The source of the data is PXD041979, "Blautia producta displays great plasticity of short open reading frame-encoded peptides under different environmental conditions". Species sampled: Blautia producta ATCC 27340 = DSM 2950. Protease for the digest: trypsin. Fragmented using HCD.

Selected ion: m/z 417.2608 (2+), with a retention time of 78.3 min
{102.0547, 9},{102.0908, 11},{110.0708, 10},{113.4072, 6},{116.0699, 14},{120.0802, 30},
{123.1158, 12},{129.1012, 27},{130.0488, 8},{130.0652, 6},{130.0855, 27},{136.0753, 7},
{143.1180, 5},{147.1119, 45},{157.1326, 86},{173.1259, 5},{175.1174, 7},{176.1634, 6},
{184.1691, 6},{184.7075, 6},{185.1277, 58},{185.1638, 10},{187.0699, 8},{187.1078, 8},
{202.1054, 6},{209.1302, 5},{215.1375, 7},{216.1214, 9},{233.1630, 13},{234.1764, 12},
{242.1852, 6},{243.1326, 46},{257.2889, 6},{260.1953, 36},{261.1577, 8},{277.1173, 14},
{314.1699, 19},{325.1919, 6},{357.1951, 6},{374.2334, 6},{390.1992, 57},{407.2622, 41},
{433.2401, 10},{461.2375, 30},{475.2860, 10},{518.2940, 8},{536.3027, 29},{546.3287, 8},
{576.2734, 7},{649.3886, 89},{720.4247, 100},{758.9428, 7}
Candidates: {"LALEFIK": "99%"}
Modifications: none | Elemental formula: C41H68N8O10 | Monoisotopic mass: 832.5058 Da | Precursor mass error: +1.4 ppm | Source protein: GNAT family N-acetyltransferase (GXM18_11685, A0ABX6J7N6) | Protein's organism: Blautia producta
What each peak is:
Imm-E: 102.0547
Imm-F: 120.0802
y1-H2O: 129.1012
y1-NH3: 130.0855
y1: 147.1119
a2: 157.1326
b2: 185.1277
LE-CO internal: 215.1375
FI-CO internal: 233.1630
y2-H2O: 242.1852
LE internal: 243.1326
y2: 260.1953
FI internal: 261.1577
EF internal: 277.1173
ALE internal: 314.1699
LEF internal: 390.1992
y3: 407.2622
ALEF internal: 461.2375
y4-H2O: 518.2940
y4: 536.3027
y5: 649.3886
y6: 720.4247